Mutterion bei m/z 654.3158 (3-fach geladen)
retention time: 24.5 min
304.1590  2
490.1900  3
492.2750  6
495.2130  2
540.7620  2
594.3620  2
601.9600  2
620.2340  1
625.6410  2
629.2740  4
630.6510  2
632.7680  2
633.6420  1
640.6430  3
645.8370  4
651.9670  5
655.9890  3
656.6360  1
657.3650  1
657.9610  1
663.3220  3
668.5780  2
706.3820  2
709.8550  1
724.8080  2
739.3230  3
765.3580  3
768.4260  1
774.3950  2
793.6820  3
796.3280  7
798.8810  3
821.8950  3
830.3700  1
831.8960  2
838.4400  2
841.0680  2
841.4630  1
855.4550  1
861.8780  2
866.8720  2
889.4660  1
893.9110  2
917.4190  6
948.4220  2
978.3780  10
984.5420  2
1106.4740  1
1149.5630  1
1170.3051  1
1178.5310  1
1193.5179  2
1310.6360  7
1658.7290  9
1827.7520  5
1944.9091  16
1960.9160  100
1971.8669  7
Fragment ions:
y2 304.1590
y7 978.3780
y8 1106.4740
y9 1193.5179
y10²⁺ 632.7680
y13²⁺ 796.3280
b7 768.4260
b8 855.4550
b9²⁺ 492.2750
b15²⁺ 893.9110
y4-NH3 620.2340
b8-NH3 838.4400
parent 1960.9160
Possible identities:
1) KIKDPDASKPEDW(+31.99)DER, 0.40
Measured neutral mass: 1959.926 Da

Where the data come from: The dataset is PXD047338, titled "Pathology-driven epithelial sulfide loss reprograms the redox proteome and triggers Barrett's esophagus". Sample origin: Homo sapiens. Sample details: material: esophageal biopsy. Proteolytic enzyme: trypsin. Acquisition instrument: timsTOF Pro 2.